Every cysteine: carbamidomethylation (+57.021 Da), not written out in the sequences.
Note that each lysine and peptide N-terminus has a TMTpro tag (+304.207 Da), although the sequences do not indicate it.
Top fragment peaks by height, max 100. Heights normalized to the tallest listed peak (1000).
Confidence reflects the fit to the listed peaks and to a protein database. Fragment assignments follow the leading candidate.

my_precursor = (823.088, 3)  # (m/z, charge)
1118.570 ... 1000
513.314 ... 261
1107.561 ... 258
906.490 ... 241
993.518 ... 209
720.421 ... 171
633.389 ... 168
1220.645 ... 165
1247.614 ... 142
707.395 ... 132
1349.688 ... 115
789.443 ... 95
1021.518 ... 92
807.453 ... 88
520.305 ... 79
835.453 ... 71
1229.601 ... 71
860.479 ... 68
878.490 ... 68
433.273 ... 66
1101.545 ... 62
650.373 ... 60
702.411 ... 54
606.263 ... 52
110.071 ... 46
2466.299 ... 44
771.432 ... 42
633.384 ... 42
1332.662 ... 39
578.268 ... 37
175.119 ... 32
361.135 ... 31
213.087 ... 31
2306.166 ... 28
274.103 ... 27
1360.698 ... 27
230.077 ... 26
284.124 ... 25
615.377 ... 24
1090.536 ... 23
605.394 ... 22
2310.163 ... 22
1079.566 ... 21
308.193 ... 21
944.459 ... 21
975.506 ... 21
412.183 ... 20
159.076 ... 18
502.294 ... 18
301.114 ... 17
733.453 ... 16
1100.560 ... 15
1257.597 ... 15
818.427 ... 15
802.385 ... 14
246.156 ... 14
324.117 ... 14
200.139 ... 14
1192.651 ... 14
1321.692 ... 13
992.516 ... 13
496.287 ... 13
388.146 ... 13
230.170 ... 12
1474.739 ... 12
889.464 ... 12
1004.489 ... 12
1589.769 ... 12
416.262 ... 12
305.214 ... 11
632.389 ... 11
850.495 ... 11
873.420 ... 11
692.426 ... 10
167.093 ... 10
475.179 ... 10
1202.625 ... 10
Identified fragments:
Imm-H 110.071
int SA 159.076
y_1 175.119
int PD 213.087
int DN 230.077
y_2 246.156
int SAD 274.103
int PDA 284.124
int ADN 301.114
whole tag 305.214
int SSAD 361.135
int SADN 388.146
int PDAQ 412.183
y_4 416.262
b_1 433.273
y_5-NH3 496.287
b_2-H2O 502.294
y_5 513.314
b_2 520.305
a_3 605.394
int PDAQGH 606.263
b_3-H2O 615.377
b_3 633.389
y_6 650.373
a_4 692.426
b_4-H2O 702.411
y_7 707.395
b_4 720.421
b_5-H2O 789.443
b_5 807.453
y_8-NH3 818.427
y_8 835.453
a_6 850.495
b_6-H2O 860.479
b_6 878.490
y_9-NH3 889.464
y_9 906.490
b_7-H2O 975.506
b_7 993.518
y_10-NH3 1004.489
y_10 1021.518
a_8 1079.566
b_8-NH3 1090.536
y_11-H2O 1100.560
y_11-NH3 1101.545
b_8 1107.561
y_11 1118.570
a_9 1192.651
b_9-H2O 1202.625
b_9 1220.645
y_12-H2O 1229.601
y_12 1247.614
a_10 1321.692
b_10-NH3 1332.662
b_10 1349.688
y_13 1360.698
y_14 1474.739
y_15 1589.769
Proposed peptide: QSLSSADNLEPDAQGHPVAAR (confidence 99%)
Chemical formula: C97[13C]7H168N30[15N]2O37
Backbone bonds with an ion: 19 of 20
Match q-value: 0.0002
Source protein: Brefeldin A-inhibited guanine nucleotide-exchange protein 2 (Arfgef2, Q7TSU1)
Protein positions: 352-372
Taxon: Rattus norvegicus
Observed mass: 2466.242 Da

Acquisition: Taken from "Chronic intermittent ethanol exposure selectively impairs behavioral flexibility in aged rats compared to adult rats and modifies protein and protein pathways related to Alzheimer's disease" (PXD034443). Species: Rattus norvegicus. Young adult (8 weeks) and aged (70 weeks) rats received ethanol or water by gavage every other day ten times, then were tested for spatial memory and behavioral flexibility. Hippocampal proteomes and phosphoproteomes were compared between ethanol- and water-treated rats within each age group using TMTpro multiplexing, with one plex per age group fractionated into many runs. The sample: material: hippocampus; time: young adult (8 weeks old at start); tmt mix: ethanol gavage and water gavage rats; fraction: 11. The protease here was trypsin. Note that the instrument was Q Exactive HF.